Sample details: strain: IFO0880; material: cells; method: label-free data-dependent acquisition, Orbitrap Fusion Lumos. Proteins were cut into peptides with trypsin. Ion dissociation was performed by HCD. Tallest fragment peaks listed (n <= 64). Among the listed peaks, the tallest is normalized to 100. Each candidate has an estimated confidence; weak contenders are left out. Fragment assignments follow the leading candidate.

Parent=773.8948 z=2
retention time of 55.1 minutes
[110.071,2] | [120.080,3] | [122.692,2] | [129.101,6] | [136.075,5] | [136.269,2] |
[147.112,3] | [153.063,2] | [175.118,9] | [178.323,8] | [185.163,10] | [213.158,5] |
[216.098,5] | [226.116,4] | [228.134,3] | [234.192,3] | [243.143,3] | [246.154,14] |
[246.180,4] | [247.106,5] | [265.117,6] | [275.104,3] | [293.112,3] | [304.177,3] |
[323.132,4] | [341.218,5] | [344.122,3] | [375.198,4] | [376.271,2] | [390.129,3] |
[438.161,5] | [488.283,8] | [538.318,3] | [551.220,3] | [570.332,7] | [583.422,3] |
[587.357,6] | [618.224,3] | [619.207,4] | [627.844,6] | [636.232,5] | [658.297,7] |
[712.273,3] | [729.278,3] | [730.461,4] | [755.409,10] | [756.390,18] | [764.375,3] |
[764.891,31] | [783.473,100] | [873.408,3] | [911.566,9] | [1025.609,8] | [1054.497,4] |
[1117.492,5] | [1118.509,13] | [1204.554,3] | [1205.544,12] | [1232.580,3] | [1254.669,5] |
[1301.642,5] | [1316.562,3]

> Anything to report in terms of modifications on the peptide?
None.

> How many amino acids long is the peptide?
Residue count: 13.

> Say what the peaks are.
y1 +R = 175.118; y2 +A = 246.154; y3 +E = 375.198; y4 +L = 488.283; y5 +V = 587.357; y7 +PV = 783.473; y8 +K = 911.566; y9 +N = 1025.609; y10++ +N = 570.332; y11 +D = 1254.669; y11++ = 627.844; b2 +EY = 293.112; b5 +DNN = 636.232; b11 = 1301.642; b2-H2O = 275.104; b3-H2O = 390.129; b5-H2O = 618.224; b5-NH3 = 619.207; a2 = 265.117; p-H2O++ = 764.891; internal-VL-CO = 185.163; internal-VL = 213.158; internal-NK = 243.143; internal-DNN = 344.122; imm. Y = 136.075

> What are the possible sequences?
{"EYDNNKPVVLEAR": "secure"}

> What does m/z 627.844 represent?
mz=627.844; ion=y11++; description=the last 11 residues (DNNKPVVLEAR), charge 2+

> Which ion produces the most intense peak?
At m/z 783.473 the ion is y7, which denotes the last 7 residues (PVVLEAR), charge 1+.

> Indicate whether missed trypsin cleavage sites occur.
Zero.